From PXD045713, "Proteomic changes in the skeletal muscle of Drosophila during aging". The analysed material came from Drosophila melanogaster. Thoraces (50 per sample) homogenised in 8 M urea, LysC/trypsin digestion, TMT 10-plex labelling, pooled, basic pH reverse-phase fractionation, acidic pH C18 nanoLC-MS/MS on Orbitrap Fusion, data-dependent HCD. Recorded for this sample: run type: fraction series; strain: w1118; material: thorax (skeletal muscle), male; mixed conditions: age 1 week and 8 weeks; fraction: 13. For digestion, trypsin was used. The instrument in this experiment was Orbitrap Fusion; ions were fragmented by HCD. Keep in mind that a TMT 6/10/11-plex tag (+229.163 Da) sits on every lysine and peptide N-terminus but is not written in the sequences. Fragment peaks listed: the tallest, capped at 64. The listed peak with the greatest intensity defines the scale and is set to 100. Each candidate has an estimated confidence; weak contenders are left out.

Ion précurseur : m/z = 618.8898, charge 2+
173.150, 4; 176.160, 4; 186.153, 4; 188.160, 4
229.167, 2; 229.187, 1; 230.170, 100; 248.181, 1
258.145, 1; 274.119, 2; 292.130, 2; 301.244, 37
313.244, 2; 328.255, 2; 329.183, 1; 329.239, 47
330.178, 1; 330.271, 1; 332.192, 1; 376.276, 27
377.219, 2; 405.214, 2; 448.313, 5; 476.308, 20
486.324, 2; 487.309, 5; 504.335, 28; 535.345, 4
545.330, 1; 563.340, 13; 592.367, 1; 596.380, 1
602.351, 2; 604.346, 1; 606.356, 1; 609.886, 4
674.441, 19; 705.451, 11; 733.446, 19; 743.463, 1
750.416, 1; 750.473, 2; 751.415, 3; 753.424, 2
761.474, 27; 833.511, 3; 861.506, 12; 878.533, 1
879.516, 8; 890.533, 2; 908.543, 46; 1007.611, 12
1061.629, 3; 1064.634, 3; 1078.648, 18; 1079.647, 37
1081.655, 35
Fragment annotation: 376.276 y1 +K; 674.441 y4 +NAL; 761.474 y5 +S; 908.543 y6 +F; 329.239 b1 +V; 476.308 b2 +F; 563.340 b3 +S; 861.506 b6 +NAL; 743.463 y5-H2O; 890.533 y6-H2O; 545.330 b3-H2O; 301.244 a1; 448.313 a2; 535.345 a3; 833.511 a6; 609.886 p-H2O 2+; 230.170 tag ion
Peptide: VFSNALK - medium
Neutral mass: 1235.765 Da